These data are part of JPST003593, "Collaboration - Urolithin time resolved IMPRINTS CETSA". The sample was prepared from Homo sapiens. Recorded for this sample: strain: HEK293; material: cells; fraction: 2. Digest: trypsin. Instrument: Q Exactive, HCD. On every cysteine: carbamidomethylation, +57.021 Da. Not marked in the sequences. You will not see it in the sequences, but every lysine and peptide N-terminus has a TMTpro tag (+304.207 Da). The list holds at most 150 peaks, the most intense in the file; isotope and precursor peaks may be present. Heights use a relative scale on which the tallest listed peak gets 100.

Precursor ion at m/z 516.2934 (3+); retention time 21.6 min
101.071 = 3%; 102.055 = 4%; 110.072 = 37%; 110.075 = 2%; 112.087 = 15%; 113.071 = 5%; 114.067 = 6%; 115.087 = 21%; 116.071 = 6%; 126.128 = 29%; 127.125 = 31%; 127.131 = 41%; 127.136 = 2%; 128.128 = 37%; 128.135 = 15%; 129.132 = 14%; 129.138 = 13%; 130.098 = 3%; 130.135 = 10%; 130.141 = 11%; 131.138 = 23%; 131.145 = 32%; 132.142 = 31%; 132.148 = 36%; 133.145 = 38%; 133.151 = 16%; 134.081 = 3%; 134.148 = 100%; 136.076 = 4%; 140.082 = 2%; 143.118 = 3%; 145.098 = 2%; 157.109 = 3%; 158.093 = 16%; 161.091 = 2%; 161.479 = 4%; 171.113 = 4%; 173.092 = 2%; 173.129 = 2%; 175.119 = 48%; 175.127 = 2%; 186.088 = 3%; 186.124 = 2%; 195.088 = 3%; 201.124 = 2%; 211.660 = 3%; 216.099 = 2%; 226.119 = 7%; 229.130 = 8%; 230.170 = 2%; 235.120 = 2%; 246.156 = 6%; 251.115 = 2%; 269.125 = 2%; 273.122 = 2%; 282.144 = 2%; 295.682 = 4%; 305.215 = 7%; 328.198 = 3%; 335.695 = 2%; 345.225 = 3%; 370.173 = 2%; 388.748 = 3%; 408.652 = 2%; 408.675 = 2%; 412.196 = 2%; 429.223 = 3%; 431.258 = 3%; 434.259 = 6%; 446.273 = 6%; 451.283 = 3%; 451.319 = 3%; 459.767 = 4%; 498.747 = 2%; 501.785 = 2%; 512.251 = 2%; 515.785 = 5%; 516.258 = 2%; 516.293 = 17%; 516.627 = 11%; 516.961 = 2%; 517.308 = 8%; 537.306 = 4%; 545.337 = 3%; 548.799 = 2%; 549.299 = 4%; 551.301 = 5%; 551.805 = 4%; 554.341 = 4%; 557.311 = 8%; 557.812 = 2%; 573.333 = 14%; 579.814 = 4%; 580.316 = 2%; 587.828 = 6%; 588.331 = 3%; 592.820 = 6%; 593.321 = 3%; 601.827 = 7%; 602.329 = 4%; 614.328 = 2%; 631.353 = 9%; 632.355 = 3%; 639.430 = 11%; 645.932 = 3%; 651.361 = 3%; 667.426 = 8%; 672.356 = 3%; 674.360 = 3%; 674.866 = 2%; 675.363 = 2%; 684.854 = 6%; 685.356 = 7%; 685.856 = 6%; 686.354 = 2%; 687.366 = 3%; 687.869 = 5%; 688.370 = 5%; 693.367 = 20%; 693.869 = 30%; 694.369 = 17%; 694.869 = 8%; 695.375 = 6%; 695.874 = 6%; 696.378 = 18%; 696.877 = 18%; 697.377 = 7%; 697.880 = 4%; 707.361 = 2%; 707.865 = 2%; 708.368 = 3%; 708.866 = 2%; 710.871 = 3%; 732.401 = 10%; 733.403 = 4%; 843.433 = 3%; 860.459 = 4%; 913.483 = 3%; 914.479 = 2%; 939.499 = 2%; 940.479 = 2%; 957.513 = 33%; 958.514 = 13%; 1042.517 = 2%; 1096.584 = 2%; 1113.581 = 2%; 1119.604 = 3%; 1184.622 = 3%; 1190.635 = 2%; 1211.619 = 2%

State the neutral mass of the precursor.
1545.858 Da, obtained as 3 × (m/z − 1.00728).

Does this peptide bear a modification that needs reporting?
No.

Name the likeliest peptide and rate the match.
ERPQTNATVAR
Conf.: 99%

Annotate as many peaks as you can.
101.071: Q immonium; 102.055: E immonium; 112.087: R-NH3 immonium; 126.128: reporter; 127.125: reporter; 127.131: reporter; 127.136: reporter; 128.128: reporter; 128.135: reporter; 129.132: reporter; 129.138: reporter; 130.135: reporter; 130.141: reporter; 131.138: reporter; 131.145: reporter; 132.142: reporter; 132.148: reporter; 133.145: reporter; 133.151: reporter; 134.148: reporter; 157.109: y1-H2O; 158.093: y1-NH3; 175.119: y1; 229.130: y2-NH3; 246.156: y2; 295.682: b2²⁺; 305.215: whole tag; 328.198: y3-NH3; 335.695: b3-NH3²⁺; 345.225: y3; 434.259: b1; 446.273: y4; 512.251: internal PQTNA; 516.293: precursor³⁺; 516.627: precursor³⁺ 13C; 516.961: precursor³⁺ 13C2; 548.799: y10-NH3²⁺; 551.301: b7²⁺; 551.805: b7²⁺ 13C; 557.311: y10²⁺; 557.812: y10²⁺ 13C; 573.333: b2-NH3; 592.820: b8-H2O²⁺; 593.321: b8-H2O²⁺ 13C; 601.827: b8²⁺; 602.329: b8²⁺ 13C; 614.328: y6-NH3; 631.353: y6; 632.355: y6 13C; 651.361: b9²⁺; 732.401: y7; 733.403: y7 13C; 843.433: y8-NH3; 860.459: y8; 939.499: y9-H2O; 940.479: y9-NH3; 957.513: y9; 958.514: y9 13C; 1096.584: y10-NH3

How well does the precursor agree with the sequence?
Against the calculated m/z of 516.2922, the error is +2.3 ppm.

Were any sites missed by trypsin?
It has none.